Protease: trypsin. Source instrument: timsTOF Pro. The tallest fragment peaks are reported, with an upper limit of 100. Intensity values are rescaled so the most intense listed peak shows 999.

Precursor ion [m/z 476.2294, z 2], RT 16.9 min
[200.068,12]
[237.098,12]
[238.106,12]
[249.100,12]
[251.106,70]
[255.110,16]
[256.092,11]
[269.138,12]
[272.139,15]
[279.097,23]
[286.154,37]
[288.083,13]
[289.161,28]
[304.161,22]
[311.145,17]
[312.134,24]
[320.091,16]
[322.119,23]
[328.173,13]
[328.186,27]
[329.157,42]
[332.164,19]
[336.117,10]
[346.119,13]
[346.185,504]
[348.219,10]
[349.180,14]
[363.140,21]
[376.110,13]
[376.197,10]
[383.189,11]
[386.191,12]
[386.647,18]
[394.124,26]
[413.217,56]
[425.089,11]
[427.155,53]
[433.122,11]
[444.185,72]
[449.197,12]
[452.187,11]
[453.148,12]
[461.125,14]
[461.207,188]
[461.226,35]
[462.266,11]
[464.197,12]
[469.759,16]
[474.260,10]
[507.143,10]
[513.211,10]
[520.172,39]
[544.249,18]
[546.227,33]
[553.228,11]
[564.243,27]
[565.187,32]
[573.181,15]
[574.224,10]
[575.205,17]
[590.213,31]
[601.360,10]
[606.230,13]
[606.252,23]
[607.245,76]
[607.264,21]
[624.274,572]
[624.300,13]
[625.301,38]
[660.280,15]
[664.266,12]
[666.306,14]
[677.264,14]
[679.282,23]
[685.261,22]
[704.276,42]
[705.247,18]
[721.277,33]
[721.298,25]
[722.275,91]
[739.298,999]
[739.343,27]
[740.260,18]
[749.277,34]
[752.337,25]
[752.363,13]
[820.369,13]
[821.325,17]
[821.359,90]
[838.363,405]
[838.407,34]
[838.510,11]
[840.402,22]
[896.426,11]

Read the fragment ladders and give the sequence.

Precursor: m/z 476.2294; charge: 2+; neutral mass: 950.444 Da.

y fragments, read from the C-terminus, starting with one water and one proton (19.018):
y2 289.161: +270.143 = possibly N + R
y3 346.185: +57.024 = G
y4 461.207: +115.022 = D
y5 624.274: +163.067 = Y
y6 739.298: +115.024 = D
y7 838.363: +99.065 = V
From the final y ion to the full peptide (MH+): 113.09 = L/I

These steps get as far as LVDYDG[270.143 Da], leaving the gaps open. I and L are not distinguished.

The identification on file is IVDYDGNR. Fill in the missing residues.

Gap 270.143 -> NR (270.144)
Whole peptide: calculated 950.446 Da, measured 950.444.

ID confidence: confident, 99%
Marked peaks:
- 272.139: y2-NH3
- 279.097: DY internal
- 289.161: y2
- 328.173: y3-H2O
- 328.186: b3
- 329.157: y3-NH3
- 336.117: YDG internal
- 346.185: y3
- 394.124: DYD internal
- 444.185: y4-NH3
- 461.207: y4
- 606.252: y5-H2O
- 607.245: y5-NH3
- 624.274: y5
- 721.298: y6-H2O
- 722.275: y6-NH3
- 739.298: y6
- 820.369: y7-H2O
- 838.363: y7